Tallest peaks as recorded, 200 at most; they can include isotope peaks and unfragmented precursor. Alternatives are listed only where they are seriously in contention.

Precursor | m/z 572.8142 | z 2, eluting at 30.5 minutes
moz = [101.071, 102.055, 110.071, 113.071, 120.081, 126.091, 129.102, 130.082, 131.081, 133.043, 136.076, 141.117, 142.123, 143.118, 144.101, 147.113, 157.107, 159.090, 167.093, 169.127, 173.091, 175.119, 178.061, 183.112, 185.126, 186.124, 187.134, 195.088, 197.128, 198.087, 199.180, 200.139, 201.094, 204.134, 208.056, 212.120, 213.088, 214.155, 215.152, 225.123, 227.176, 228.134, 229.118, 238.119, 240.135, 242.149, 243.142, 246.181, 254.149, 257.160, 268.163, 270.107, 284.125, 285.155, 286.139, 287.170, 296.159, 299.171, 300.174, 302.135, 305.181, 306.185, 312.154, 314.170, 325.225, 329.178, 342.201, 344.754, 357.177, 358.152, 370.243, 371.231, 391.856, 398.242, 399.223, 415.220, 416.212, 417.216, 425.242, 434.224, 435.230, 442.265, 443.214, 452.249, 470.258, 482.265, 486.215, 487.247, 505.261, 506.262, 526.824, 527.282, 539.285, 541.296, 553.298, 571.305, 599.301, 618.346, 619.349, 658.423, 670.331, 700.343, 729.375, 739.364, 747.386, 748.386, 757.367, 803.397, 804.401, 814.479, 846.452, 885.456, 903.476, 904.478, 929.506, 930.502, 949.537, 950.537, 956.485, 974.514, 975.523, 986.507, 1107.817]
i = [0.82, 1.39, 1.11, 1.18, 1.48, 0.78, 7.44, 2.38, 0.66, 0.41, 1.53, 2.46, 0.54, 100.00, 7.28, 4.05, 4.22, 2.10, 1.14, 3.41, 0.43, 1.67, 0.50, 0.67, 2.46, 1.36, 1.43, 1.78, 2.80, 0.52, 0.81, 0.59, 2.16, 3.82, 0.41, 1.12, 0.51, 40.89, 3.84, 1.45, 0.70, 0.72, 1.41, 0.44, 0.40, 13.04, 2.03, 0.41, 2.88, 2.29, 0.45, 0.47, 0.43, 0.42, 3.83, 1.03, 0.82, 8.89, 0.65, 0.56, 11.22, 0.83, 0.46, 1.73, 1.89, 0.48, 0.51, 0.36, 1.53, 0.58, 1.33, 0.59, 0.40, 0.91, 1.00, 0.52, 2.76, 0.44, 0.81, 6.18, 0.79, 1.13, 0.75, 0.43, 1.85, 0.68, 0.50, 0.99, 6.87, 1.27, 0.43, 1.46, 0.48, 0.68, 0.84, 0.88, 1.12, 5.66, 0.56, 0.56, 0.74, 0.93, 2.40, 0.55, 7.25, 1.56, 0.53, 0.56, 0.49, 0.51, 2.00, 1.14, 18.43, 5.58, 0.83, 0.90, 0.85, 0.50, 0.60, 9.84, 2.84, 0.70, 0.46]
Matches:
- (+57.02)-LAGVELAETGK (confidence 85%)
Modified residues: carbamidomethylation on the N-terminus
Calculated mass: 1143.6136 Da
Precursor error: +0.3 ppm
Intensity explained: 77%
Bond coverage: 10 of 10
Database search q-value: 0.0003
Protein: Protein C3orf33 (C3orf33, Q6P1S2)
Neutral mass: 1143.614 Da
Peak annotations:
- 147.113: y1
- 204.134: y2
- 305.181: y3
- 434.224: y4
- 505.261: y5
- 618.346: y6
- 747.386: y7
- 846.452: y8
- 903.476: y9
- 974.514: y10
- 242.149: b2
- 299.171: b3
- 398.242: b4
- 527.282: b5
- 129.102: y1-H2O
- 186.124: y2-H2O
- 287.170: y3-H2O
- 416.212: y4-H2O
- 487.247: y5-H2O
- 729.375: y7-H2O
- 415.220: y8-NH3++
- 143.118: a1
- 214.155: a2
- 370.243: a4
- 185.126: internal LA
- 228.134: internal AGV
- 229.118: internal VE
- 284.125: internal AET-H2O
- 286.139: internal GVE
- 296.159: internal ELA-H2O
- 302.135: internal AET
- 314.170: internal ELA
- 342.201: internal VEL
- 357.177: internal AGVE
- 399.223: internal GVEL
- 443.214: internal ELAE
- 102.055: Imm-E
- 300.174: b3 isotope
- 306.185: y3 isotope
- 417.216: y4-H2O isotope
- 435.230: y4 isotope
- 506.262: y5 isotope
- 619.349: y6 isotope
- 748.386: y7 isotope
- 904.478: y9 isotope
- 975.523: y10 isotope

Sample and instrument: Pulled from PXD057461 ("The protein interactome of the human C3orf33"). The biological source of the sample is Homo sapiens. RIPA/IP buffer lysis, anti-Flag M2 magnetic bead pull-down, 3xFlag peptide elution, reduction, alkylation, trypsin digestion, C18 desalting; LC-MS/MS on Q Exactive. Conditions of this sample: strain: U2OS; material: cells; genotype: stable expression of 3xFlag-tagged C3orf33; treatment: anti-Flag affinity purification; medium: DMEM high glucose with 10% FBS; extract: anti-Flag bead eluate (3xFlag peptide competition). Protein cleavage by trypsin. Instrument: Q Exactive.